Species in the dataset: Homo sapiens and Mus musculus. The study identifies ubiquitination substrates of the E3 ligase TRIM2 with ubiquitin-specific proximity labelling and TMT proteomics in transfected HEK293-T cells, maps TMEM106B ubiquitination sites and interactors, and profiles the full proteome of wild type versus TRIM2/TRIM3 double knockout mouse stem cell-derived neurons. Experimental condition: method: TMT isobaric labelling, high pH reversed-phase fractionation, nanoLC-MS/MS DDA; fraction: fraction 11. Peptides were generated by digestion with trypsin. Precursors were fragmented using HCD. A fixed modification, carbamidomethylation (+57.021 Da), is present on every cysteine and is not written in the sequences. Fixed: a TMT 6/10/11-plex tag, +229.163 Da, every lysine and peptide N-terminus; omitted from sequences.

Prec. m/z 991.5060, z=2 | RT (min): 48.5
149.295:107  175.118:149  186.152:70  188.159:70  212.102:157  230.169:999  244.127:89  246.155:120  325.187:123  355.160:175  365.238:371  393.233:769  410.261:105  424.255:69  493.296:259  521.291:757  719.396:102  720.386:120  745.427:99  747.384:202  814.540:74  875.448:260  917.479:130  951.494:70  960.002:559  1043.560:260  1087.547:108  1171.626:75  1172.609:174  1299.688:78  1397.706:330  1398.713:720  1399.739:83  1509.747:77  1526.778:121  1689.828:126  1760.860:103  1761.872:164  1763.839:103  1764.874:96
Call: YQPEQPNLVYQM(ox)AR - 0.90
Mods: oxidation on M12; Elemental formula: C85[13C]4H137N22[15N]O26S; Theoretical neutral mass: 1980.9930 Da; Mass error: +2.2 ppm; Matched intensity: 57%; Backbone bonds with an ion: 6 of 13; Protein match: High affinity cationic amino acid transporter 1 (Slc7a1, Q09143); Taxon: Mus musculus; Residues the ladder does not order: P3-E4, P6-M12
Fragment assignments: y1 at 175.118, y2 at 246.155, b1 at 393.233, b2 at 521.291, b4 at 747.384, b5 at 875.448, y9-CH4SO at 1043.560, y10-CH4SO at 1171.626, y12-CH4SO at 1397.706, a1 at 365.238, a2 at 493.296, int(PNL) at 325.187, int(QPE) at 355.160, int(PNLV) at 424.255, cleaved tag at 230.169